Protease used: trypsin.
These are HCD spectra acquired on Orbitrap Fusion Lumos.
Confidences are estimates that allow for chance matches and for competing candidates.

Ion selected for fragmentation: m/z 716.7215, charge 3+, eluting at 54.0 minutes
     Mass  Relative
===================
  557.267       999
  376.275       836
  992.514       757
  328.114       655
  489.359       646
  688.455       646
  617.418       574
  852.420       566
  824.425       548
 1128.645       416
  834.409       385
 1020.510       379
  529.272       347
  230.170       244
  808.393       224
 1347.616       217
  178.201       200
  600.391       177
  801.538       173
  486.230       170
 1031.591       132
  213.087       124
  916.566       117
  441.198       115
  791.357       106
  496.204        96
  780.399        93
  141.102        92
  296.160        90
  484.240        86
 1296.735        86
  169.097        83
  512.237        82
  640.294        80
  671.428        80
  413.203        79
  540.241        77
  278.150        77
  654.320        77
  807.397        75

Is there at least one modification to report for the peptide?
Yes, this peptide carries a TMT 6/10/11-plex tag on K18.

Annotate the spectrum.
int(AP-CO) = 141.102, int(AP) = 169.097, int(PD) = 213.087, whole tag = 230.170, int(PPT-H2O) = 278.150, int(PPT) = 296.160, int(PDD) = 328.114, y1 = 376.275, int(PDDL) = 441.198, b4 = 486.230, y2 = 489.359, int(PAPDD) = 496.204, int(PDDLA) = 512.237, a5 = 529.272, b5-NH3 = 540.241, b5 = 557.267, y3-NH3 = 600.391, y3 = 617.418, int(PDDLAQ) = 640.294, b6 = 654.320, y4-NH3 = 671.428, y4 = 688.455, y5 = 801.538, a8 = 824.425, b8-H2O = 834.409, b8 = 852.420, y6 = 916.566, a10 = 992.514, b10 = 1020.510, y7 = 1031.591, y8 = 1128.645, y10 = 1296.735, b13 = 1347.616

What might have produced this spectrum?
REEAAPPTPAPDDLAQLK[+229.1629]
Probability: 0.99

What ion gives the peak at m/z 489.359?
The signal at m/z 489.359 is annotated y2: the last 2 residues (LK), charge 1+.